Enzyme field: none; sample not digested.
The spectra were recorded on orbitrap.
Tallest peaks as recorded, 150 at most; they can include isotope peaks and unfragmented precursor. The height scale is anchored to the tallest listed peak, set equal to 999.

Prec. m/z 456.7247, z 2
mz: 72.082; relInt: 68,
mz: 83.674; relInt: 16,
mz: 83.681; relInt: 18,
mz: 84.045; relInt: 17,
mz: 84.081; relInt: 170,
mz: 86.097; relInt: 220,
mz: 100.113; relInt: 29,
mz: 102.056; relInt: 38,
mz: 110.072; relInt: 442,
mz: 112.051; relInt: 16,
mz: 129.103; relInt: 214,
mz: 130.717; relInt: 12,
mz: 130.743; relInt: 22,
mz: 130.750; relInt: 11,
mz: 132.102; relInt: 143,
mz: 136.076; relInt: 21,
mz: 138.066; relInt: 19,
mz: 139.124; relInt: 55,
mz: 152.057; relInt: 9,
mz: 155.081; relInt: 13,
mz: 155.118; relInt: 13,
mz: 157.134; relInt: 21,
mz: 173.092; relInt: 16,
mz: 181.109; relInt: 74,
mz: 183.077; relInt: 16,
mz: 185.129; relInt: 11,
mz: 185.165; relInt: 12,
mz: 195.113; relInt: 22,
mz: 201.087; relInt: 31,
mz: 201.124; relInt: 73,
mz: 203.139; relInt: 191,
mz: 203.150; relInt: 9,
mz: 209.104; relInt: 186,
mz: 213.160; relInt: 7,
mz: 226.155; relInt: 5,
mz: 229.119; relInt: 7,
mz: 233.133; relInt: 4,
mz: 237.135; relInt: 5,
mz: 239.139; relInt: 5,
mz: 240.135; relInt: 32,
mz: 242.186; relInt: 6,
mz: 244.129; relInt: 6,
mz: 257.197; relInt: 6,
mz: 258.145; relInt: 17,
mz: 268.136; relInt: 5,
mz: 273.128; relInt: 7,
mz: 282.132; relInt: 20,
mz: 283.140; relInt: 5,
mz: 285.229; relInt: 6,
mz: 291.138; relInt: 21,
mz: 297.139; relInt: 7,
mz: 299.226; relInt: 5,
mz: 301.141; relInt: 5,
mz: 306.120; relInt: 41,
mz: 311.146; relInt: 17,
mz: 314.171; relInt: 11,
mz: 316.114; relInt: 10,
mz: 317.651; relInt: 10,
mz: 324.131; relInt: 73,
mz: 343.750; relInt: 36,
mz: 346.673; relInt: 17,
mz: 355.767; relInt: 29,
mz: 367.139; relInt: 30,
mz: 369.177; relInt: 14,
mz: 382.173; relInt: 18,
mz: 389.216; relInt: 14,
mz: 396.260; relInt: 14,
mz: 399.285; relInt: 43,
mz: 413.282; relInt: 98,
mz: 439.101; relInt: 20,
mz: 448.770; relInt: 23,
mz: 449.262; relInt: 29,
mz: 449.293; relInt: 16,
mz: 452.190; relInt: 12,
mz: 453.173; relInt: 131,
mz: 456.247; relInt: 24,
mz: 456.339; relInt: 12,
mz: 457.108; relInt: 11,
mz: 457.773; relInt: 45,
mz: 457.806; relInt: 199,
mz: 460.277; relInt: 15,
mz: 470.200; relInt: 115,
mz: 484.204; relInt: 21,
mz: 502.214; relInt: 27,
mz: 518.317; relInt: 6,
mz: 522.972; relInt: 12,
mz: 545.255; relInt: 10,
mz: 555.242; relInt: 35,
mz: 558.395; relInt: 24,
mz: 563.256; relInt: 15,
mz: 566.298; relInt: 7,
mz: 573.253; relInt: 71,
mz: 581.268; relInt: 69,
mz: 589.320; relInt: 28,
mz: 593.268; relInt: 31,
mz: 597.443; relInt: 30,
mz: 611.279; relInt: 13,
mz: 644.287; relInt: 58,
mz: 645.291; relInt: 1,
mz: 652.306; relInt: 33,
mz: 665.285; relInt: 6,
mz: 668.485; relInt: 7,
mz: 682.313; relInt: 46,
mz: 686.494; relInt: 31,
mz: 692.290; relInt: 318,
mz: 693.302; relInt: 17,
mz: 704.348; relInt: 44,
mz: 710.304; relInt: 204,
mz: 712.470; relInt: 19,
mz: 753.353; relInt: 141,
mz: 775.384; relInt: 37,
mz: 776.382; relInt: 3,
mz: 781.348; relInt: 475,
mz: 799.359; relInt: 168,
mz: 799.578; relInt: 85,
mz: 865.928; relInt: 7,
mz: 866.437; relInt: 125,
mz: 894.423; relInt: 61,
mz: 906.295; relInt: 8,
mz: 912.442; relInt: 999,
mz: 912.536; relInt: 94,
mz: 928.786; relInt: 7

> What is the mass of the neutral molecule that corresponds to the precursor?
911.435 Da, calculated as (m/z − 1.00728) × 2.

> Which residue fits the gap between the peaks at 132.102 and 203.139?
Gap: 71.037 | Match: alanine (A) | Residue mass: 71.037

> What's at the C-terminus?
L/I (leucine or isoleucine).

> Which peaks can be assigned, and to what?
y(1) +L (132.102), y(2) +A (203.139), y(4) +KE (460.277), y(5) +E (589.320), y(6) +D (704.348), y(7) +A (775.384), b(2) +HA (209.104), b(3) +D (324.131), b(4) +E (453.173), b(5) +K (581.268), b(5)²⁺ (291.138), b(6) +E (710.304), b(7) +A (781.348), y(2)-H2O (185.129), y(3)-H2O (314.171), b(3)-H2O (306.120), b(5)-H2O (563.256), b(5)-H2O²⁺ (282.132), b(7)-H2O²⁺ (382.173), a(2) (181.109), a(6) (682.313), a(7) (753.353), p (912.442), internal EA-CO (173.092), internal EA-H2O (183.077), internal EA (201.087), internal EK-H2O (240.135), internal EK (258.145), internal ADE (316.114), internal DEKE (502.214), immonium E-H2O (84.045), immonium K-NH3 (84.081), immonium L/I (86.097), immonium E (102.056), immonium H (110.072), y(7) iso1 (776.382)

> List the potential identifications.
HADEKEAL (confident, 99%)

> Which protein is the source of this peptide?
Macrophage colony-stimulating factor 1 receptor (CSF1R, P07333), residues 623 to 630.

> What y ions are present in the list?
y1, y2, y4, y5, y6 and y7.